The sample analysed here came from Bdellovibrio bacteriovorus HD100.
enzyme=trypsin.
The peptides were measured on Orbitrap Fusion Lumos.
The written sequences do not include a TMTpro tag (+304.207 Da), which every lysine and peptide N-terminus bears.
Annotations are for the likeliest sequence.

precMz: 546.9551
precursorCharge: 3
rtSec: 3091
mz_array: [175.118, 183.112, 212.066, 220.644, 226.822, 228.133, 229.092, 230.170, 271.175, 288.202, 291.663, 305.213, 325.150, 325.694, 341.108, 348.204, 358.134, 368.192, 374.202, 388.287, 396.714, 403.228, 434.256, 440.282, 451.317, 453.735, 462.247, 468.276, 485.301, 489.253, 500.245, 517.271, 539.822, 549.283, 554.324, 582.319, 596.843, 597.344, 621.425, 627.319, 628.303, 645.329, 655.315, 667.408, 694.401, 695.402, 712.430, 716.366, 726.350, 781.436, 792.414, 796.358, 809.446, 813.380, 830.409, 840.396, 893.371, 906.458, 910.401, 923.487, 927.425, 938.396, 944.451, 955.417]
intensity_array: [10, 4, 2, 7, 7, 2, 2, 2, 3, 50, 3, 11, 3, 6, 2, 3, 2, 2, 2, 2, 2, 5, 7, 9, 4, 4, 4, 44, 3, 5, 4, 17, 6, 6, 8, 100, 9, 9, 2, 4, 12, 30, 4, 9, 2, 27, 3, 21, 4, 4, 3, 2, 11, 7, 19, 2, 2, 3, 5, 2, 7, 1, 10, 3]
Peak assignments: {"y_1+ +R": 175.12, "y_2+ +L": 288.20, "y_3+ +D": 403.23, "y_4+ +N": 517.27, "y_5+ +Q": 645.33, "y_6+ +A": 716.37, "y_7+ +N": 830.41, "y_8+ +N": 944.45, "b_1+ +Y": 468.28, "b_2+ +N": 582.32, "b_3+ +L": 695.40, "b_4+ +N": 809.45, "b_5+ +N": 923.49, "y_2-NH3+": 271.18, "y_4-NH3+": 500.25, "y_5-H2O+": 627.32, "y_5-NH3+": 628.30, "y_7-NH3+": 813.38, "y_8-NH3+": 927.43, "b_4-NH3+": 792.41, "b_5-NH3+": 906.46, "a_1+": 440.28, "a_2+": 554.32, "a_3+": 667.41, "internal-NL": 228.13, "internal-NN": 229.09, "internal-QND": 358.13, "tag ion": 305.21}
Rank 1: YNLNNAQNDLR
Match probability: 99%
Mods: only the fixed ones
Molecular formula: C63[13C]7H112N20[15N]2O23
Precursor mass error: -0.7 ppm
Explained intensity: 76%
Backbone bonds with an ion: 10 of 10
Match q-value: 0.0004
Protein match: Uncharacterized protein (Bd2726, Q6MJP4)
Protein positions: 543-553
Organism: Bdellovibrio bacteriovorus
Precursor neutral mass: 1637.843 Da